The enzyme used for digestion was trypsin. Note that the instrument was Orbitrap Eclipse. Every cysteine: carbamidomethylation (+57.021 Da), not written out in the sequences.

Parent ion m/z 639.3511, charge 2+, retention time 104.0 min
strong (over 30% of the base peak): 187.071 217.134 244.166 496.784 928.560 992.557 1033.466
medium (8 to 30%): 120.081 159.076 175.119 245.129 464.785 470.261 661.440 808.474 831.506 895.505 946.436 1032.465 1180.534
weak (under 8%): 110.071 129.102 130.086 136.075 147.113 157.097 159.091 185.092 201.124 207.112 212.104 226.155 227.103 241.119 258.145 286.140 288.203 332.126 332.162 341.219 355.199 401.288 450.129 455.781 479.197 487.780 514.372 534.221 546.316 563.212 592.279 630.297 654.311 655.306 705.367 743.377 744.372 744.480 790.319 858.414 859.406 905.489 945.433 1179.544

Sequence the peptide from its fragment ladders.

Precursor m/z = 639.3511, charge = 2+, neutral mass = 1276.688 Da.

With water plus a proton (19.018) as the starting point, the y ladder from the C-terminus reads:
y1 175.119: +156.101 = R
y2 288.203: +113.084 = L/I
y3 401.288: +113.085 = L/I
y4 514.372: +113.084 = L/I
y5 661.440: +147.068 = F
y6 808.474: +147.034 = M(+15.99)
y7 895.505: +87.031 = S
y8 992.557: +97.052 = P
From the final y ion to the full peptide (MH+): 285.14 = a gap, perhaps E + R, or V + W

Starting from a proton (1.007), the b series reads from the N-terminus:
b? 187.071: +186.064 = a gap, perhaps W, or A + D, or E + G
b? 286.140: +99.069 = V

Combined: [186.064]VPSM[Oxidation]FLLLR. These steps give only the mass of each gap. I and L are not distinguished.

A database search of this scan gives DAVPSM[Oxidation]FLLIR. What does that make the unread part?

DA accounts for the 186.064 gap (calc. 186.064).
Total: 1276.685 Da calculated, 1276.688 Da from the precursor.

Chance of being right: 99%
Peak identities: 120.08 [imm. F], 157.10 [int(PS-CO)], 159.08 [a2], 175.12 [y1], 185.09 [int(PS)], 187.07 [b2], 258.15 [a3], 286.14 [b3], 288.20 [y2], 332.13 [int(PSM[Oxidation])], 355.20 [int(AVPS)], 401.29 [y3], 464.79 [y8-CH4SO^2], 479.20 [int(PSM[Oxidation]F)], 487.78 [y8-H2O^2], 496.78 [y8^2], 514.37 [y4], 546.32 [y9^2], 592.28 [int(PSM[Oxidation]FL)], 661.44 [y5], 705.37 [int(PSM[Oxidation]FLL)], 744.48 [y6-CH4SO], 808.47 [y6], 831.51 [y7-CH4SO], 859.41 [b8-H2O], 895.51 [y7], 928.56 [y8-CH4SO], 992.56 [y8]